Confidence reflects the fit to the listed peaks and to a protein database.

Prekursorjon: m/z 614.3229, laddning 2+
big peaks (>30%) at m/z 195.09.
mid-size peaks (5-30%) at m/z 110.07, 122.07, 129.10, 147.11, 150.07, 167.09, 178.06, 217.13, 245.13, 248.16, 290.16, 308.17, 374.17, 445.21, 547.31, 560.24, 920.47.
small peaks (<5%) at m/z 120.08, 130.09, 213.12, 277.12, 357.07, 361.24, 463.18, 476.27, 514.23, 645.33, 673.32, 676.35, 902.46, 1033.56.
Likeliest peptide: GHLPFEADITK [99%]
Calculated monoisotopic mass: 1226.6295 Da | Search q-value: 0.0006 | Cleavage: one end was not made by the enzyme | Order not fixed by the main ion series: G1-H2, P4-F5
Fragment ions:
imm H 110.07
imm F 120.08
y1-H2O 129.10
y1-NH3 130.09
y1 147.11
a2 167.09
b2 195.09
int. PF-CO 217.13
int. PF 245.13
y2 248.16
int. FE 277.12
b3-H2O 290.16
b3 308.17
y3 361.24
int. PFE 374.17
int. PFEA 445.21
int. FEAD 463.18
y4 476.27
y5 547.31
int. PFEAD 560.24
int. PFEADI 673.32
y6 676.35
y8-H2O 902.46
y8 920.47
y9 1033.56

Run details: Sample origin: Rattus norvegicus. Experimental condition: method: nanoLC-MS/MS, data-dependent acquisition, label-free. Digestion was done with trypsin.